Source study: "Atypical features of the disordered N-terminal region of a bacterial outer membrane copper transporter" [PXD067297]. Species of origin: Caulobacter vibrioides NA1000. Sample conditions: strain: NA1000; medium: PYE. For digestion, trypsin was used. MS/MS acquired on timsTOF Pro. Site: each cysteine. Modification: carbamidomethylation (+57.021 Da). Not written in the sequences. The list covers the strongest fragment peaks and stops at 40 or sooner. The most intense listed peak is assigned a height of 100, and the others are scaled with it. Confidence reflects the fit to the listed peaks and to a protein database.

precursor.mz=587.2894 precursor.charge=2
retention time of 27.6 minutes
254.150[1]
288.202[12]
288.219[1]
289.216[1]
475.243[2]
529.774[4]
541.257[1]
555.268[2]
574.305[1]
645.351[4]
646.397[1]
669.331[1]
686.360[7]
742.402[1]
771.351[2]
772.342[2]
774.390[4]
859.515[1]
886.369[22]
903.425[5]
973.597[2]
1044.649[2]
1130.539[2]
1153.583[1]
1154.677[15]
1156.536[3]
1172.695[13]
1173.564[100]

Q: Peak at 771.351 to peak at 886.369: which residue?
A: The match is aspartate (D): gap 115.018, residue mass 115.027.

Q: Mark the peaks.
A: 288.202 is y2 +LR; 686.360 is y5 +PWD; 529.774 is y8 2+ +TDR; 771.351 is b6; 886.369 is b7 +D; 669.331 is y5-NH3; 1173.564 is parent; 555.268 is int. DRPW

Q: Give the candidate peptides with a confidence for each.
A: DTDRPWDLR
Probability: 90%